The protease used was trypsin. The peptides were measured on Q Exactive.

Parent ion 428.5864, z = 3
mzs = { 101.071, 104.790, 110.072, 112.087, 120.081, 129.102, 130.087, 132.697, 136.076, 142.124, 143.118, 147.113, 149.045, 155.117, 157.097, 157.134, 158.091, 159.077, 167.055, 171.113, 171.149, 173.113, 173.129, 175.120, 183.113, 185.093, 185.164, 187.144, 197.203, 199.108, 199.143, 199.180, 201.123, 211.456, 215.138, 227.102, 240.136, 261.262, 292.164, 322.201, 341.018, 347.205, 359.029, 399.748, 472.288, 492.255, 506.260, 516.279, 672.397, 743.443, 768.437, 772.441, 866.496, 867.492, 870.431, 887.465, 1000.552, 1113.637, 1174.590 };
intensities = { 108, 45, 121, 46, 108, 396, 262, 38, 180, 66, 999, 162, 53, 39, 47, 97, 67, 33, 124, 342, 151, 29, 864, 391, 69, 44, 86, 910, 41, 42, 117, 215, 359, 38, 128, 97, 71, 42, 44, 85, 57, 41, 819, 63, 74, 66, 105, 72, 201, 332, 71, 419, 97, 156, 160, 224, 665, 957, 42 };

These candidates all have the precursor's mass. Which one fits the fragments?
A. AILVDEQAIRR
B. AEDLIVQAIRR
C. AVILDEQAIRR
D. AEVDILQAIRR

Final answer: C, AVILDEQAIRR. Ion types: b and y; matched: 4 for A, 2 for B, 7 for C and 2 for D.

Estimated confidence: 99%
Labelled peaks:
175.120	y1
322.201	y5(2+)
772.441	y6
887.465	y7
1000.552	y8
1113.637	y9
171.113	b2
158.091	y1-NH3
143.118	a2
101.071	imm Q
112.087	imm R-NH3